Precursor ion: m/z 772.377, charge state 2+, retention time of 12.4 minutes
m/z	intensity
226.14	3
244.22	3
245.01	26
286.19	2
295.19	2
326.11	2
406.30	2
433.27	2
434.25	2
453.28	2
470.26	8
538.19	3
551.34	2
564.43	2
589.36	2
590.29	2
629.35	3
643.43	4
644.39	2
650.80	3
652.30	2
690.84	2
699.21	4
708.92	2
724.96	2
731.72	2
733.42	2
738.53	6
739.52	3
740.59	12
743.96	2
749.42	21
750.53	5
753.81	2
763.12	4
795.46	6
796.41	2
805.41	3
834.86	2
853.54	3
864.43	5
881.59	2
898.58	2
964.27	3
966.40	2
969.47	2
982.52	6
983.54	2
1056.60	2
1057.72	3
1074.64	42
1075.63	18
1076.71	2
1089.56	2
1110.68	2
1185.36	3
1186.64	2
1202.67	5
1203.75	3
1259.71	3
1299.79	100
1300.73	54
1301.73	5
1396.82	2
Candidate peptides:
#1 PM(ox)PQPIDSSSPFPK	fairly high, 95%
Monoisotopic mass: 1542.7388 Da
Intensity explained: 56%
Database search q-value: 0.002
Organism: Rattus norvegicus
Measured neutral mass: 1542.739 Da
Order taken from the database: P1-M2, P5-D7, S10-F12, P13-K14
Identified fragments:
  244.22 y2+
  749.42 y7+
  1074.64 y10+
  1202.67 y11+
  1299.79 y12+
  245.01 b2+
  470.26 b4+
  795.46 b7+
  969.47 b9+
  226.14 y2-H2O+
  750.53 y7+ 13C
  796.41 b7+ 13C
  1075.63 y10+ 13C
  1203.75 y11+ 13C

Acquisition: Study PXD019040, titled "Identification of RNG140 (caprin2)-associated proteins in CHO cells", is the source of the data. The origin of the sample is Rattus norvegicus. Anti-GFP agarose immunoprecipitation from cell lysates, PBS washes, SDS-PAGE with Coomassie staining, excision of gel slices, in-gel trypsin digestion, LC-MS/MS on an LTQ Orbitrap Elite. Sample details: strain: CHO; material: cells; genotype: stable expression of RNG140-GFP; treatment: anti-GFP immunoprecipitation; extract: immunoprecipitate, in-gel trypsin digest. The enzyme used for digestion was trypsin. Which instrument? LTQ Orbitrap Elite. MS2 resolution: low (0.5 m/z tolerance).